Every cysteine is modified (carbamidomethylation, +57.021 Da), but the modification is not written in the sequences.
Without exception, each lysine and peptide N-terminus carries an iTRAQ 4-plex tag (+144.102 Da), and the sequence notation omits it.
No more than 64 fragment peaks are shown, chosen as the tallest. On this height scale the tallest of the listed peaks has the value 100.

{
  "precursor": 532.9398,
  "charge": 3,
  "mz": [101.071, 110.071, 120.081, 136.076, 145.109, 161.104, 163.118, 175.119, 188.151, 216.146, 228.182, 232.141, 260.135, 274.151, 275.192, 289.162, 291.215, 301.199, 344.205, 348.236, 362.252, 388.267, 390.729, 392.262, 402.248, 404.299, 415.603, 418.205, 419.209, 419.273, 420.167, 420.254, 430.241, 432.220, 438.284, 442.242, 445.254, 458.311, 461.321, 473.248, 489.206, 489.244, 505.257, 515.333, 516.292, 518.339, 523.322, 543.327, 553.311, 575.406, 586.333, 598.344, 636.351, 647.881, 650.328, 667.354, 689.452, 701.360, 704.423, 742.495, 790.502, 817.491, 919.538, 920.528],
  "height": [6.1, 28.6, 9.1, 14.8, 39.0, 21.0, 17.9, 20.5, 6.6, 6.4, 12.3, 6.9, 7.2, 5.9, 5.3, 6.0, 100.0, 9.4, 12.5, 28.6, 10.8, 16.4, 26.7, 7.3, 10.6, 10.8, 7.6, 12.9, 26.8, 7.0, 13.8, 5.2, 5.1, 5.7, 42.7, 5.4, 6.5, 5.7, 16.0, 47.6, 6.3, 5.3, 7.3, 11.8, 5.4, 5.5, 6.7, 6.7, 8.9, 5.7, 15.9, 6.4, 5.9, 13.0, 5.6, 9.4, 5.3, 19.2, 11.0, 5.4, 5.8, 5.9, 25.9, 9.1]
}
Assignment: AQEIDQTNDFK
Confidence: 99%
Could also be: none found
PTMs: only the fixed ones
Formula: C63[13C]6H109N17[15N]2O24
Calculated monoisotopic mass: 1595.8035 Da
Matched intensity: 39%
Bonds covered: 9 of 10
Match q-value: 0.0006
Organism: Mus musculus
Neutral mass: 1595.798 Da
Order taken from the database: Q6-T7
Fragment matches: 101.071 Imm-Q, 120.081 Imm-F, 145.109 intact tag, 188.151 a1, 216.146 b1, 291.215 y1, 344.205 b2, 438.284 y2, 445.254 a3, 473.248 b3, 553.311 y3, 586.333 b4, 650.328 y4-17, 667.354 y4, 701.360 b5

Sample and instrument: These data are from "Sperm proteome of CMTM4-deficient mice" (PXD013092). The sample material stems from Mus musculus. Sample conditions: material: sperm; itraq mix: Cmtm4 knockout and wild type. Enzymatic digestion was performed using trypsin. Instrument for these spectra: Q Exactive.